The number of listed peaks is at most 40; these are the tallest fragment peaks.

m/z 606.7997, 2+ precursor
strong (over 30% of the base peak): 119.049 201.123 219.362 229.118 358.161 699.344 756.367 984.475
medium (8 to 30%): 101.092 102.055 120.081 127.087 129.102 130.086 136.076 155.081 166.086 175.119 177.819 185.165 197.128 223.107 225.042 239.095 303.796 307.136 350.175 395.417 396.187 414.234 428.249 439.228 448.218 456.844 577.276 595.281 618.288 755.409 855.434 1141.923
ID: VEEVGPYTYR [near certain, 99%]
Elemental formula: C55H81N13O18
Precursor error: +2.1 ppm
Matched intensity: 47%
Bond coverage: 6 of 9
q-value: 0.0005
Protein: Lysosome membrane protein 2 (SCARB2, Q14108)
Location: 83-92
Protein's organism: Homo sapiens
Residues the ladder does not order: V1-E2, P6-Y7, T8-Y9
Peaks accounted for: y1 at 175.119; y3 at 439.228; y5 at 699.344; y5++ at 350.175; y6 at 756.367; y7 at 855.434; y8 at 984.475; b2 at 229.118; b3 at 358.161; a2 at 201.123; internal GP-CO at 127.087; internal GP at 155.081; imm(E) at 102.055; imm(Y) at 136.076

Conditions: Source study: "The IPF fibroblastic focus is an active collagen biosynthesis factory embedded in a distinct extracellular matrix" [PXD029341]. The sample derives from Homo sapiens. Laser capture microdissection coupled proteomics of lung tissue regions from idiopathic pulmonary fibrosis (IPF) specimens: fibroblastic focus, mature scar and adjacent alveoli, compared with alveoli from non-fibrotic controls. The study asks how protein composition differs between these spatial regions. Laser capture microdissected tissue, trypsin digestion, peptides eluted in 30% acetonitrile and desalted; UltiMate 3000 RSLC coupled to Q Exactive HF, label-free. Recorded for this sample: material: lung tissue, laser capture microdissected; clinical group: idiopathic pulmonary fibrosis. The digestion used trypsin. Acquisition details: instrument Q Exactive HF, fragmentation HCD.